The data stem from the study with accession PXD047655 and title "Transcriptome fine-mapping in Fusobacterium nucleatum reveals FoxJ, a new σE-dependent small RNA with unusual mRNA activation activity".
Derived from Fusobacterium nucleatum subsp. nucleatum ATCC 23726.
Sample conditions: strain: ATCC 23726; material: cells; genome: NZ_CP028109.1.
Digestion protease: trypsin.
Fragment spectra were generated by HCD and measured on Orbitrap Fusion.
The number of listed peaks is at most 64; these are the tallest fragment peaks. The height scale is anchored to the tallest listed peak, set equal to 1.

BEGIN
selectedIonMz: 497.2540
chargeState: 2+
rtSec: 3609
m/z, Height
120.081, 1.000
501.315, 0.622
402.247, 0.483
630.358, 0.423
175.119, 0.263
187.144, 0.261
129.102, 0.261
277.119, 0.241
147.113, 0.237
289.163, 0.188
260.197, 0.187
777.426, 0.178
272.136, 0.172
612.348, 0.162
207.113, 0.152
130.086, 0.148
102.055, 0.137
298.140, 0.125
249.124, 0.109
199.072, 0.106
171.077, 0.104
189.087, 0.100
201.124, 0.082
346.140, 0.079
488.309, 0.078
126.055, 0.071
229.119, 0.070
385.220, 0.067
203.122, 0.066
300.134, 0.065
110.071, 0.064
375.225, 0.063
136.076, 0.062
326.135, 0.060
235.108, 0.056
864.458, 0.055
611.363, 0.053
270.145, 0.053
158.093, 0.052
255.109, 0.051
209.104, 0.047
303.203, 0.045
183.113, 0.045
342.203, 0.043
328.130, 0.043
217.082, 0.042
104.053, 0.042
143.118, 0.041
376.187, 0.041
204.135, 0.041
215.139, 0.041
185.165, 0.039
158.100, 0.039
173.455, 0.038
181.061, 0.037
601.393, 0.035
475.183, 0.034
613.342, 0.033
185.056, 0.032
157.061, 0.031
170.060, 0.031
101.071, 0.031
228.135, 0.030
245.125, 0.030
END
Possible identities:
1. ESFEVINR (secure, 99%)
Formula: C43H68N12O15
Matched intensity: 65%
Bonds covered: 7 of 7
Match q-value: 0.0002
Protein match: histidine kinase (HMPREF0397_0230, D5RAJ5)
Species: Fusobacterium nucleatum
Precursor neutral mass: 992.493 Da
Residues the ladder does not order: none
Annotation: y1 at 175.119, y2 at 289.163, y3 at 402.247, y4 at 501.315, y5 at 630.358, y6 at 777.426, y7 at 864.458, b2 at 217.082, y1-NH3 at 158.093, y2-NH3 at 272.136, y3-NH3 at 385.220, y5-H2O at 612.348, b2-H2O at 199.072, b3-H2O at 346.140, b4-H2O at 475.183, a1 at 102.055, a2 at 189.087, int(EV-CO) at 201.124, int(SF-CO) at 207.113, int(IN) at 228.135, int(EV) at 229.119, int(SF) at 235.108, int(FE-CO) at 249.124, int(FE) at 277.119, int(EVI) at 342.203, int(FEV) at 376.187, Imm-F at 120.081